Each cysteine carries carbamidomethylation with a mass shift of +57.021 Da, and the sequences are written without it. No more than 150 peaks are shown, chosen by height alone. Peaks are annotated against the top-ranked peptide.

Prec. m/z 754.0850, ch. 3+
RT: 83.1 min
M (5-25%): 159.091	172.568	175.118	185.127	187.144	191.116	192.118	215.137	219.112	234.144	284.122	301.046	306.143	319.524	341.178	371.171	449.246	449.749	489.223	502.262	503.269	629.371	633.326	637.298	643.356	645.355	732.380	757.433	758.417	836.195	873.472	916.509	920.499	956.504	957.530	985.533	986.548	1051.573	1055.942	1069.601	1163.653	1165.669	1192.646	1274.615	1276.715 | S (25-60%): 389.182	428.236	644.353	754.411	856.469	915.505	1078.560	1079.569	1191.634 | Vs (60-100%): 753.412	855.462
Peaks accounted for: 175.118: y1 +R, 629.371: y6, 758.417: y7 +E, 855.462: y8 +P, 428.236: y8^2+, 956.504: y9 +T, 1069.601: y10 +L, 757.433: b6, 915.505: b8 +SA, 1078.560: b9 +Y, 1191.634: b10 +L, 1051.573: y10-H2O, 1165.669: y11-NH3, 449.246: b8-H2O^2+, 644.353: b11-NH3^2+, 1163.653: a10, 187.144: int LT-CO, 215.137: int LT, 284.122: int PEG, 449.749: b8-H2O^2+ M+1, 856.469: y8 M+1, 916.509: b8 M+1, 1079.569: b9 M+1, 1192.646: b10 M+1
Peptide call: RPYLLNSAYLLTPEGQVLGR 0.90
Mods: none
Formula: C103H166N28O29
Monoisotopic mass: 2259.2376 Da
Explained intensity: 53%
Bonds covered: 9 of 19
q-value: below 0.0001
From protein: Apolipoprotein N-acyltransferase (lnt, A0A0K2GCV3)
Location: 320-339
Order not fixed by the main ion series: R1-N6, S7-A8, G15-G19

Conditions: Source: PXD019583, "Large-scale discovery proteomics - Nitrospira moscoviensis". Source species: Nitrospira moscoviensis. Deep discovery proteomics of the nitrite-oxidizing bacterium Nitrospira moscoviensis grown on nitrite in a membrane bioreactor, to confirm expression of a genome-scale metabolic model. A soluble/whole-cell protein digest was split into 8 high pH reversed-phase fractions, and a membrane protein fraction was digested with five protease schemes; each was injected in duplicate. Conditions of this sample: run type: fraction series; strain: M-1; genome: NZ_CP011801.1; material: cells; medium: NOB mineral salts medium with nitrite; setting: membrane bioreactor, steady state; extract: soluble protein fraction, high pH reversed-phase fractionated; fraction: high pH fraction 8. Protease used: trypsin. These spectra were measured on Q Exactive.